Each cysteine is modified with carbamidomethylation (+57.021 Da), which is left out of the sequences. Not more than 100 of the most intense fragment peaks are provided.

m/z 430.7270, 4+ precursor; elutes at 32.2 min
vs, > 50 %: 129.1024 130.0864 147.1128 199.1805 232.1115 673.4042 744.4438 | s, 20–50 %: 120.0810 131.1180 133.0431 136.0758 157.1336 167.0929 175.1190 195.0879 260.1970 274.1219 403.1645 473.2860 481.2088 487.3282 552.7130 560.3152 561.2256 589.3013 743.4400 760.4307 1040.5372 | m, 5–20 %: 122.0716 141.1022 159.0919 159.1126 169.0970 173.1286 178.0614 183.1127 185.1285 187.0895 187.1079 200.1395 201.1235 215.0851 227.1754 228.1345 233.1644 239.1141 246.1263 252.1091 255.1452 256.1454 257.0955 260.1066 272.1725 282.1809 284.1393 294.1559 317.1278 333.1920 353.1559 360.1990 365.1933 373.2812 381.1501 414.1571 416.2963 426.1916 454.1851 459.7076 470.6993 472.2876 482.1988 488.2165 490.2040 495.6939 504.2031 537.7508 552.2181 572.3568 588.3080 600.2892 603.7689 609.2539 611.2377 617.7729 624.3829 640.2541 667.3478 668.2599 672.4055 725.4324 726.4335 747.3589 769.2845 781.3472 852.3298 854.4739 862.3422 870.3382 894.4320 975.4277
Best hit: ILCVGHGEETHNLLK
ID confidence: near certain, 99%
Elemental formula: C74H122N22O23S
Calculated mass: 1718.8774 Da
Bond coverage: 11 of 14
Observed mass: 1718.879 Da
Order taken from the database: V4-G5, G7-E8
Peaks accounted for: 129.1024 = y1-H2O, 130.0864 = y1-NH3, 133.0431 = Imm-C(cam), 147.1128 = y1, 199.1805 = a2, 227.1754 = b2, 260.1970 = y2, 373.2812 = y3, 487.3282 = y4, 589.3013 = y10^2, 624.3829 = y5, 667.3478 = y12^2, 725.4324 = y6, 747.3589 = y13^2, 854.4739 = y7, 1040.5372 = y9

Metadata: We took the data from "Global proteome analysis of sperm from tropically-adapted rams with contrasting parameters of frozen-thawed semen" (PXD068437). Species of origin: Ovis aries. Washed sperm lysed in urea buffer, acetone-precipitated, reduced with DTT, alkylated with iodoacetamide, trypsin digested, C18 desalted; nano-UHPLC C18 with 170 min gradient, Q Exactive Plus, positive-mode DDA top-20 HCD, technical duplicates. Conditions of this sample: strain: hair sheep. The protease here was trypsin. Acquired on Q Exactive Plus.